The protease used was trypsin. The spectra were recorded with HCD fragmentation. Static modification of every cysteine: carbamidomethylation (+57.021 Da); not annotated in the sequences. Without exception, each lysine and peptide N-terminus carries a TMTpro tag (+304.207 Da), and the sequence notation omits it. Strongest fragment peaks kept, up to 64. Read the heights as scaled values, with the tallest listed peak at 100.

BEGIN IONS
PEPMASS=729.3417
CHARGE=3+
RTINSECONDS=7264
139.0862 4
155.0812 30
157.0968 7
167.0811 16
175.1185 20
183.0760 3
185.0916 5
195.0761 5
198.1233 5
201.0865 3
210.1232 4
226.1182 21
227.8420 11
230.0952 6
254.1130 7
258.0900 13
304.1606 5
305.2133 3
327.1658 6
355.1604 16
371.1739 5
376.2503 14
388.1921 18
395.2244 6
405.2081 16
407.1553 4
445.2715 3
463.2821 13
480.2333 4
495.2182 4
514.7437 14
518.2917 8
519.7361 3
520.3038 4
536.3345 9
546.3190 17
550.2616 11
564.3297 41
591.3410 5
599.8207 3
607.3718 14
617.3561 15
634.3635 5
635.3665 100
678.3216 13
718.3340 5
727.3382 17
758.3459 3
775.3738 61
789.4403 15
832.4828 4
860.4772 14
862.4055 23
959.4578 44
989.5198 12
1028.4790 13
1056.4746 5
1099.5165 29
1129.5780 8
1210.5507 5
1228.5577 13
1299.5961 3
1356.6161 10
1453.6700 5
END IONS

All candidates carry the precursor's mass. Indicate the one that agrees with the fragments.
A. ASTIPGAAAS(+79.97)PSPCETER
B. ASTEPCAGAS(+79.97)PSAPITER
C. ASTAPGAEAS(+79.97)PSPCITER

Choice C (ASTAPGAEAS(+79.97)PSPCITER). Ion matches (b and y): 6 for A, 7 for B and 17 for C.

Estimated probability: 99%
Assigned peaks: [(635.37, "b4+"), (775.37, "y6+"), (959.46, "y8+"), (564.33, "b3+"), (155.08, "internal PG"), (1099.52, "y10-H3PO4+"), (862.41, "y7+"), (226.12, "internal APG"), (175.12, "y1+"), (388.19, "y6++"), (546.32, "b3-H2O+"), (727.34, "y14-H3PO4++"), (405.21, "y3+"), (355.16, "internal PGAE"), (167.08, "internal PS-H2O"), (789.44, "b6+"), (617.36, "b4-H2O+"), (607.37, "a4+"), (860.48, "b7+"), (376.25, "b1+"), (514.74, "y9-H3PO4++"), (1228.56, "y11-H3PO4+"), (1028.48, "y9-H3PO4+"), (463.28, "b2+"), (258.09, "internal PC"), (678.32, "y5+"), (989.52, "b8+"), (550.26, "y10-H3PO4++"), (1356.62, "y13-H3PO4+"), (536.33, "a3+"), (518.29, "y4+"), (1129.58, "b10-H3PO4+"), (157.10, "internal PS-CO"), (230.10, "internal PC-CO"), (327.17, "internal TAPG"), (185.09, "internal PS"), (1453.67, "y14-H3PO4+"), (304.16, "y2+"), (371.17, "internal PCI"), (480.23, "y8++"), (832.48, "a7+"), (445.27, "b2-H2O+"), (305.21, "whole tag"), (1299.60, "y12-H3PO4+"), (201.09, "internal AE"), (758.35, "y6-NH3+"), (183.08, "internal AE-H2O")]